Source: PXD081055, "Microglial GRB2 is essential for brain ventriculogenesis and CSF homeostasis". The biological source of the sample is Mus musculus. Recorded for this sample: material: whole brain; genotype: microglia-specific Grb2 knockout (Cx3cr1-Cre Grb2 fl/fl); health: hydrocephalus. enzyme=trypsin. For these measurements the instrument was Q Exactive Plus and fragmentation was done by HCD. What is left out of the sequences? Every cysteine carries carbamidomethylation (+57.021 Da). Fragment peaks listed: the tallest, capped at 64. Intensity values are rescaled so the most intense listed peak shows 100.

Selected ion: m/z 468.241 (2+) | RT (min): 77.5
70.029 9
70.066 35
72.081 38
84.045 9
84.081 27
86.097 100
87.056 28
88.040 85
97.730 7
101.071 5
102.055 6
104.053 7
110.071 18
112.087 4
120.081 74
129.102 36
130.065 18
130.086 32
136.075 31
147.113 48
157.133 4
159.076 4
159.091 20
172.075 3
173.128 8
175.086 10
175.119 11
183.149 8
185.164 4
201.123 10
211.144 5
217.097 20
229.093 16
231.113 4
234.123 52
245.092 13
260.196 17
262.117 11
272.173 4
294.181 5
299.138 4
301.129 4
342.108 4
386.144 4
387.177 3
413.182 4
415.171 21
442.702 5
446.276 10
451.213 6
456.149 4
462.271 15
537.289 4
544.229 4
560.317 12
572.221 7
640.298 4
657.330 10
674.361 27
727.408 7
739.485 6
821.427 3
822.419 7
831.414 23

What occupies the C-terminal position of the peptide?
It is lysine (K).

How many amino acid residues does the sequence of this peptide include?
Length: 7 residues.

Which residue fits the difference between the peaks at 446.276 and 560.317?
Spacing 114.041 -> asparagine (N), residue mass 114.043.

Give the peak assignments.
84.081: K-NH3 immonium, 86.097: L/I immonium, 87.056: a1+, 120.081: F immonium, 129.102: y1-H2O+, 130.086: y1-NH3+, 147.113: y1+, 159.091: W immonium, 229.093: internal NN, 234.123: a2+, 245.092: b2-NH3+, 260.196: y2+, 262.117: b2+, 301.129: internal NW, 415.171: internal NNW, 446.276: y3+, 560.317: y4+, 657.330: y5-NH3+, 674.361: y5+, 821.427: y6+

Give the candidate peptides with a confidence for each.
{"NFNNWIK": "99%"}

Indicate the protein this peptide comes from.
mRNA cap guanine-N(7) methyltransferase (Rnmt, Q9D0L8), residues 163 to 169.

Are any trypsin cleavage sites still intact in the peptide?
No site was missed.